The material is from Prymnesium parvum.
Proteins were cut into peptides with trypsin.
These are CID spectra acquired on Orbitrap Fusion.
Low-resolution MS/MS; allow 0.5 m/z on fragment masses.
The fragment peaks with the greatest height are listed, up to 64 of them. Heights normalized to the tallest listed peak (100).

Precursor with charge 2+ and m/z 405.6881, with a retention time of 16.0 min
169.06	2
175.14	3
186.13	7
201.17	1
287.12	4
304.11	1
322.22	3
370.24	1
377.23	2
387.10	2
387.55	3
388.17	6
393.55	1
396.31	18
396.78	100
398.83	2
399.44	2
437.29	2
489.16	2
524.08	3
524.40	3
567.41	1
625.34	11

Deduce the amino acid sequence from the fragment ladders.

The 2+ precursor at m/z 405.6881 corresponds to a neutral mass of 809.362 Da.

y ions, from the C-terminus, starting at water plus a proton (19.018):
y1 175.14: +156.12 = R
y2 322.22: +147.08 = F
y3 437.29: +115.07 = D
y4 524.40: +87.11 = S
y5 625.34: +100.94 = T
MH+ - last y ion: 185.03 = a gap (could be A + N, or G + K/Q, in either order)

b fragments, read from the N-terminus, starting with one proton (1.007):
b2 186.13: +185.12 = a gap (could be A + N, or G + K/Q, in either order)
b3 287.12: +100.99 = T

The steps fix {185.12}TSDFR, where a mass stands for residues that they leave open.

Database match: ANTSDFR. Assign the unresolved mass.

AN weighs 185.080, for the gap of 185.12.
The peptide's calculated mass is 809.367 Da.

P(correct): 0.99
Interpreted peaks: 169.06 is b2-NH3 | 175.14 is y1 | 186.13 is b2 | 287.12 is b3 | 322.22 is y2 | 396.78 is prec-H2O^2 | 437.29 is y3 | 524.40 is y4 | 625.34 is y5